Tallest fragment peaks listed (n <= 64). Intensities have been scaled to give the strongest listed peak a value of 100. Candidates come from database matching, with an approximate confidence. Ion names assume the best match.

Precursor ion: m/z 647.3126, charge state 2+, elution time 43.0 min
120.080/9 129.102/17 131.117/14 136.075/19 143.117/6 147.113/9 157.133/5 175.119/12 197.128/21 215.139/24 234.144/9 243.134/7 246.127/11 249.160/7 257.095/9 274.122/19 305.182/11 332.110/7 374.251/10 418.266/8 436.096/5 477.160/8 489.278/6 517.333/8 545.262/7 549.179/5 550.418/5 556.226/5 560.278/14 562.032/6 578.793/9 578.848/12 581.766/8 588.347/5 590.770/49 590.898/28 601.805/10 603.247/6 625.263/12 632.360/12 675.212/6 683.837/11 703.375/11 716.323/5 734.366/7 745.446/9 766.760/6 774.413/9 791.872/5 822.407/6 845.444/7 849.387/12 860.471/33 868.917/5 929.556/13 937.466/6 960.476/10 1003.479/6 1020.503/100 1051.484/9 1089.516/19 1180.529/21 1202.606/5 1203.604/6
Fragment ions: y9 (1020.503), y10 2+ (590.770), y8 (860.471), y10 (1180.529), b2 (274.122), y1-H2O (129.102), y6 (632.360), a2 (246.127), y3 (305.182), y7 (745.446), y2 (234.144), y1 (147.113), y4 (418.266), y5 (517.333), y10-H2O 2+ (581.766), y9-NH3 (1003.479), b4 (549.179), internal C[Carbamidomethyl]C[Carbamidomethyl]D (436.096)
Peptide call: IC[Carbamidomethyl]C[Carbamidomethyl]DLDVLASK, 99%
Modified residues: carbamidomethylation on C2 and carbamidomethylation on C3 | Error: +0.1 ppm | Matched intensity: 43% | Cleavages seen: 10 of 10 | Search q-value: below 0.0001 | Protein match: Propionyl-CoA carboxylase beta chain, mitochondrial (PCCB, P05166) | Position in protein: 515-525 | Order not shown by the fragments: none

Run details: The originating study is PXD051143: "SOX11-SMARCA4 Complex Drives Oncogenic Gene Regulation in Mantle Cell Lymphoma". The sample originates from Homo sapiens. Digestion: trypsin. The fragmentation method was HCD, and the measurements were made on Orbitrap Fusion Lumos.